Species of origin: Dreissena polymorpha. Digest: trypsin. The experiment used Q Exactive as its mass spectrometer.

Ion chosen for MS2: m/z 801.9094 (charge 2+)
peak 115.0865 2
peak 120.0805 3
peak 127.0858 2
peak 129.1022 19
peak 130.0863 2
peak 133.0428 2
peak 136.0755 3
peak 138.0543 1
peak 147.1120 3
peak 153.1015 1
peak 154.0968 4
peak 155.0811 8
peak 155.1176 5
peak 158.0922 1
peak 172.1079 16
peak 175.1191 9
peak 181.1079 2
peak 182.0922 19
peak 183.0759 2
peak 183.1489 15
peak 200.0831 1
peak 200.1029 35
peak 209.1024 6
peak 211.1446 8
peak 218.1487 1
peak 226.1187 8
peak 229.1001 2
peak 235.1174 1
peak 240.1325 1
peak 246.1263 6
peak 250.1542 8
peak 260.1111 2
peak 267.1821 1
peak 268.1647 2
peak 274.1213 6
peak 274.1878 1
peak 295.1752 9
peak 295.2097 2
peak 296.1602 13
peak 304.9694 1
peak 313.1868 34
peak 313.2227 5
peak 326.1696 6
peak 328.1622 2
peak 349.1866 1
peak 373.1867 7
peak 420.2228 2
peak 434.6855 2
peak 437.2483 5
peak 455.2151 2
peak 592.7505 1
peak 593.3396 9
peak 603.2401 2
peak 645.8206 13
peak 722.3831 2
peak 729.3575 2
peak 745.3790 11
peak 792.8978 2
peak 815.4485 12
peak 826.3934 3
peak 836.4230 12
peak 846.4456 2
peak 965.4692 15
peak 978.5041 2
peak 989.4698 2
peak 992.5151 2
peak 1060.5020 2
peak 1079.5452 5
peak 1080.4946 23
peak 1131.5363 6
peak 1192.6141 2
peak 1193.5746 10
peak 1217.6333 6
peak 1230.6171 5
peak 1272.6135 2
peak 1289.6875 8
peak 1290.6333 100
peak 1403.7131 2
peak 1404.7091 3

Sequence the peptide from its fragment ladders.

Precursor m/z 801.9094 at 2+ works out to 1601.804 Da neutral mass.

Here is the y series, read from the C-terminus and starting from water plus a proton (19.018):
y1 175.1191: +156.1013 = R
y2 274.1878: +99.0687 = V
y3 437.2483: +163.0605 = Y
y? 593.3396: +156.0913 = a gap that fits R, or G + V (order open)
y? 722.3831: +129.0435 = E
y? 836.4230: +114.0399 = N
y? 965.4692: +129.0462 = E
y? 1080.4946: +115.0254 = D
y? 1193.5746: +113.0800 = L/I
y? 1290.6333: +97.0587 = P
y? 1403.7131: +113.0798 = L/I
Remainder from the last y ion to MH+: 199.10 = a gap that fits A + Q (order open)

b fragments, read from the N-terminus, starting with one proton (1.007):
b2 200.1029: +199.0956 = a gap that fits A + Q (order open)
b3 313.1868: +113.0839 = L/I

The steps fix [199.0956]LPLDENE[156.0913]YVR, where a mass stands for residues that they leave open. L is written for L/I.

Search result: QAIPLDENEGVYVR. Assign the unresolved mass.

QA weighs 199.096, for the gap of 199.0956.
GV weighs 156.090, for the gap of 156.0913.
Its calculated mass is 1601.805 Da, and the precursor gives 1601.804.

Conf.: very strong
Matched peaks:
- immonium Y, 136.08
- y1-17, 158.09
- a2, 172.11
- y1, 175.12
- b2-18, 182.09
- b2-17, 183.08
- internal-IP-28, 183.15
- b2, 200.10
- internal-IP, 211.14
- y2, 274.19
- b3-18, 295.18
- b3-17, 296.16
- b3, 313.19
- internal-PLD, 326.17
- y3-17, 420.22
- y3, 437.25
- internal-PLDE, 455.22
- y5, 593.34
- y11^2, 645.82
- y6, 722.38
- p-18^2, 792.90
- y7, 836.42
- y8, 965.47
- y9, 1080.49
- y10, 1193.57
- y11-18, 1272.61
- y11, 1290.63
- y12, 1403.71
- y12+i, 1404.71